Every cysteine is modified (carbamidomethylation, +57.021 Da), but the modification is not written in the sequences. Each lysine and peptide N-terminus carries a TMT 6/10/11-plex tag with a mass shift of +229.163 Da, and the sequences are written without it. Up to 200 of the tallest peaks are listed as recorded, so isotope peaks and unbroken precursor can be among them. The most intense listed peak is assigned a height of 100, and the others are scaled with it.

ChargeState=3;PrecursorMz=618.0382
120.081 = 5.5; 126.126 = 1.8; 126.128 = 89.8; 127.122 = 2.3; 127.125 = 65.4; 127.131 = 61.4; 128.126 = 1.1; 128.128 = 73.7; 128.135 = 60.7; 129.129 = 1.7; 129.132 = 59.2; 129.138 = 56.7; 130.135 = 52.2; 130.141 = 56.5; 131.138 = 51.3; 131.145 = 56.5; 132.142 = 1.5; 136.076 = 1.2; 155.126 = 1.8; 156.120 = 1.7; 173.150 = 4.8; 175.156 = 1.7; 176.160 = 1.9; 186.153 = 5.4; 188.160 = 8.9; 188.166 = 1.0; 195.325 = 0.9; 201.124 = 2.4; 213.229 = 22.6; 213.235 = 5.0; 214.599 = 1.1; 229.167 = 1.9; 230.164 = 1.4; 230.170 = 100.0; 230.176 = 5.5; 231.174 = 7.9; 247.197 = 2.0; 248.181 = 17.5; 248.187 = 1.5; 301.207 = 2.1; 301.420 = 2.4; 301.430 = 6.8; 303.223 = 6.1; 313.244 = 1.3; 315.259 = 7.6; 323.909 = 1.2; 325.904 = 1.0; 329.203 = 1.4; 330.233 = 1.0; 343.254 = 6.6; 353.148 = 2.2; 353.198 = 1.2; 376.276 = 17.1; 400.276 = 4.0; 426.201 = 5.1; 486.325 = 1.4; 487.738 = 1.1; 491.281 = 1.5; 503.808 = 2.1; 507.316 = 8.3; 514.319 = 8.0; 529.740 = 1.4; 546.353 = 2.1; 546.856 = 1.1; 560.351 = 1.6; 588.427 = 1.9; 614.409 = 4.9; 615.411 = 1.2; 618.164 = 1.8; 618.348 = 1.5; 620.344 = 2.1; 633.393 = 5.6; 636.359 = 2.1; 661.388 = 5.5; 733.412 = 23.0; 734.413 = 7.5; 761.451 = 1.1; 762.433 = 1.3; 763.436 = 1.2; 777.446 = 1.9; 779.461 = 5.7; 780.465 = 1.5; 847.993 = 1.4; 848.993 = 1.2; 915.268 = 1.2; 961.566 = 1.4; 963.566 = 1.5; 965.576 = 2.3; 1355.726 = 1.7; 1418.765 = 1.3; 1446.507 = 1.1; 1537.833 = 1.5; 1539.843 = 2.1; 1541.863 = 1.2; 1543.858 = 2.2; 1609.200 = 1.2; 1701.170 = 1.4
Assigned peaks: y1 +K at 376.276, y2 +M at 507.316, y3 +E at 636.359, y4 +P at 733.412, b1 +L at 343.254, b2 +G at 400.276, b3 +N at 514.319, b4 +F at 661.388, b5 +T at 762.433, b6^2 +K at 560.351, y3-H2O at 618.348, a1 at 315.259, a3 at 486.325, a4 at 633.393, F immonium at 120.081, intact tag at 230.170, tag reporter at 126.126, tag reporter at 126.128, tag reporter at 127.122, tag reporter at 127.125, tag reporter at 127.131, tag reporter at 128.126, tag reporter at 128.128, tag reporter at 128.135, tag reporter at 129.129, tag reporter at 129.132, tag reporter at 129.138, tag reporter at 130.135, tag reporter at 130.141, tag reporter at 131.138, tag reporter at 131.145, tag reporter isotope at 132.142, intact tag isotope at 231.174, y4 isotope at 734.413, b5 isotope at 763.436
Peptide matches:
1) LGNFTKPEMK, 99%
Modifications: only the fixed ones; Elemental formula: C76[13C]12H145N16[15N]3O21S; Precursor error: +1.7 ppm; Intensity explained: 84%; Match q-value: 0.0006; Protein match: Phosphatidylinositide phosphatase SAC2 (Inpp5f, Q8CDA1); Protein positions: 803-812; Taxon: Mus musculus; Order taken from the database: none

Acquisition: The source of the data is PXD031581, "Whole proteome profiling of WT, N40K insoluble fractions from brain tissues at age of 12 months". Species sampled: Mus musculus. Recorded for this sample: run type: fraction series; material: hippocampus; time: 12 months of age; extract: RIPA-insoluble fraction (8 M urea, 2% SDS); tmt mix: wild type and N40K transgenic; fraction: 34. Proteolytic enzyme: trypsin. The fragmentation method was HCD, and the measurements were made on Q Exactive HF.